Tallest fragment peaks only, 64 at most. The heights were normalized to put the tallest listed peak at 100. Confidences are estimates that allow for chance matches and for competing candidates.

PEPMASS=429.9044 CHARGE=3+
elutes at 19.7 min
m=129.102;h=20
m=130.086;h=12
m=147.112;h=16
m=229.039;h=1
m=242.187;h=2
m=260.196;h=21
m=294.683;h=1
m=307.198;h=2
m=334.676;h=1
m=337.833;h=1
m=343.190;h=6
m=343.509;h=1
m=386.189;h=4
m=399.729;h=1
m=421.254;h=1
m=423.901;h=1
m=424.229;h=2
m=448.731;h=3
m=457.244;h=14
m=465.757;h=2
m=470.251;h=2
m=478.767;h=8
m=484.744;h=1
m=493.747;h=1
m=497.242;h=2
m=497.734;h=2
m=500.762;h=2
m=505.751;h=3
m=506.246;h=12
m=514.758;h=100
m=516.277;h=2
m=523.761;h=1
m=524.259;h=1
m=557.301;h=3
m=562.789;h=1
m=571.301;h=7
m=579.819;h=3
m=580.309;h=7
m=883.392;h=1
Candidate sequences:
- KERRDLDDLK [firm, 99%]
Modifications: none | Molecular formula: C53H94N18O19 | Calculated monoisotopic mass: 1286.6943 Da | Explained intensity: 84% | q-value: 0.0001 | Precursor neutral mass: 1286.691 Da
Marked peaks: 514.76: b8²⁺ | 260.20: y2 | 129.10: y1-H2O | 147.11: y1 | 457.24: b7²⁺ | 506.25: b8-NH3²⁺ | 130.09: y1-NH3 | 571.30: b9²⁺ | 580.31: y9²⁺ | 343.19: b5²⁺ | 448.73: b7-NH3²⁺ | 505.75: b8-H2O²⁺ | 424.23: precursor-NH3³⁺ | 242.19: y2-H2O | 562.79: b9-NH3²⁺ | 334.68: b5-NH3²⁺ | 423.90: precursor-H2O³⁺ | 399.73: b6²⁺

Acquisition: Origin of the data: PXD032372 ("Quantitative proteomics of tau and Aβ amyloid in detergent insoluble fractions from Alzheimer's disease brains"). organism=Homo sapiens. Sarkosyl-insoluble pellets from frontal cortex of Alzheimer's disease brains were analysed by quantitative proteomics to measure amyloid-beta and tau peptides and their modifications. All runs are from AD brains; there is no control group. Sample details: material: frontal cortex; clinical group: Alzheimer's disease. Peptides were produced with Lys-N as the protease. Instrument: Orbitrap Eclipse, HCD.